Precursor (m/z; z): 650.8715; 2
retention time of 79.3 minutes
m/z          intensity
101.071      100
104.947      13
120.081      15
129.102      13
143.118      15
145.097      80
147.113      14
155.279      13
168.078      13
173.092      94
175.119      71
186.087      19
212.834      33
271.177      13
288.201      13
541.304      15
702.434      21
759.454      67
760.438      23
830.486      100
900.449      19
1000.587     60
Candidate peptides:
1. TAQGIAGPLFLGR | high
Mods: none | Chemical formula: C59H97N17O16 | Calculated monoisotopic mass: 1299.7299 Da | Error: -1.1 ppm | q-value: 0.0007 | Measured neutral mass: 1299.728 Da | Residues the ladder does not order: T1-A2, G4-I5, P8-G12
Marked peaks:
* 101.07 = imm. Q
* 120.08 = imm. F
* 145.10 = a2
* 173.09 = b2
* 175.12 = y1
* 186.09 = internal QG
* 702.43 = y6
* 759.45 = y7
* 830.49 = y8
* 1000.59 = y10

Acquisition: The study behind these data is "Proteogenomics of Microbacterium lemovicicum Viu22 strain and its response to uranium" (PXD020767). The sample was taken from Microbacterium sp. LEw-1055. The sample: strain: Viu22. For digestion, trypsin was used. Data were collected on Q Exactive HF.